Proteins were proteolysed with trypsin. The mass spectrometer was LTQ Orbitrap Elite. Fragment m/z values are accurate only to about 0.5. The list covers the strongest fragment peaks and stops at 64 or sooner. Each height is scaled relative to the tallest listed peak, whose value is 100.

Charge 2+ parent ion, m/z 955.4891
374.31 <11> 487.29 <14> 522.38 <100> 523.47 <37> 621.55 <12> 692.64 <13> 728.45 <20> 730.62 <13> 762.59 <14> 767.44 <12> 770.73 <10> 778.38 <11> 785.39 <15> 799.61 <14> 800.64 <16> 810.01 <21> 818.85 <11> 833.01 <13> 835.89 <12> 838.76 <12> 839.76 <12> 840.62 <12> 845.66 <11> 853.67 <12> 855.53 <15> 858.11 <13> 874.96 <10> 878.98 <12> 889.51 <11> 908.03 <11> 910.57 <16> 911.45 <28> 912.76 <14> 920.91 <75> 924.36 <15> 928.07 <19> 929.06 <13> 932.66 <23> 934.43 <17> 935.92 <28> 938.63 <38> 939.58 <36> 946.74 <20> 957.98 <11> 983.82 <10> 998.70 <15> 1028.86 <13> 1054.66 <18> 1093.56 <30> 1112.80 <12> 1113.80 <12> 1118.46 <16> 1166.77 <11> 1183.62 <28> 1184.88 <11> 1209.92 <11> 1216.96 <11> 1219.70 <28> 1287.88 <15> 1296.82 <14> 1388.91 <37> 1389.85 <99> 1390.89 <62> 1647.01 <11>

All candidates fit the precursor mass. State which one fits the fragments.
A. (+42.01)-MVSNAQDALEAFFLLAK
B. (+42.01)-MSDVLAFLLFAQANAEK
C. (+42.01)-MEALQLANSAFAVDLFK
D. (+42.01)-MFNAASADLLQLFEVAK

Option C. b and y ions matched: 1 for A, 1 for B, 10 for C and 0 for D.

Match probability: 99%
What each peak is:
y4 522.38
y5 621.55
y6 692.64
y8 910.57
b3 374.31
b4 487.29
b6 728.45
b7 799.61
b13 1388.91
b10-NH3 1054.66
p-H2O++ 946.74
y4 isotope 523.47